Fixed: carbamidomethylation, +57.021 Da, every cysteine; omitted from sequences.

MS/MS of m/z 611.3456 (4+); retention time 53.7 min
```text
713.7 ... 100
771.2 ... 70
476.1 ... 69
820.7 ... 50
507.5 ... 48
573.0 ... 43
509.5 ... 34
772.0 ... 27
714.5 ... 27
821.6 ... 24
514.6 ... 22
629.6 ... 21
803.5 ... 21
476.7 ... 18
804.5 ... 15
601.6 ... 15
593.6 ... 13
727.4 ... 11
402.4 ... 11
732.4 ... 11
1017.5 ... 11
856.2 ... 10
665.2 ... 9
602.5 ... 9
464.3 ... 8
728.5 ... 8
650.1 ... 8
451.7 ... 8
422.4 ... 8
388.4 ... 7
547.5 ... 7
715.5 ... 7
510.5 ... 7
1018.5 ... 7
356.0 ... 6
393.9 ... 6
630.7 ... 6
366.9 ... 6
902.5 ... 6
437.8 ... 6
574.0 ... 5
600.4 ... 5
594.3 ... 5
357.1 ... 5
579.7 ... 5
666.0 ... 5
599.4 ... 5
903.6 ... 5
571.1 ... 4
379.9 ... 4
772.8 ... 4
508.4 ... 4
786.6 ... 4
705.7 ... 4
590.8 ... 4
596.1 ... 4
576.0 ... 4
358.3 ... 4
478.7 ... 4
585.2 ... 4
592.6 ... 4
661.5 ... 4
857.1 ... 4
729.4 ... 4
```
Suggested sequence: IKAYANAAVDPAIMGIGPVSATRR (0.99)
Modified residues: none | Elemental formula: C107H180N32O31S | Theoretical neutral mass: 2441.3213 Da | Bond coverage: 10 of 23 | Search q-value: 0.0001
Peak assignments: b8²⁺ (402.4); b9²⁺ (451.7); y14³⁺ (476.1); y10²⁺ (507.5); b10²⁺ (509.5); y15³⁺ (514.6); y11²⁺ (573.0); b12²⁺ (593.6); y12²⁺ (629.6); b13²⁺ (650.1); b6 (661.5); y13²⁺ (665.2); y14²⁺ (713.7); b7 (732.4); y15²⁺ (771.2); y7 (786.6); b8 (803.5); y16²⁺ (820.7); y17²⁺ (856.2); b9 (902.5); b10 (1017.5); b10 isotope (1018.5)

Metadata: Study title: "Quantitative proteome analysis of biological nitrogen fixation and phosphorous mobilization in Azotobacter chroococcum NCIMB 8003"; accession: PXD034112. Experimental condition: organism: Azotobacter chroococcum; strain: NCIMB 8003; material: cells. Proteins were digested with trypsin. Note that the data were acquired on Orbitrap Fusion with CID fragmentation. Low-resolution MS/MS; allow 0.5 m/z on fragment masses.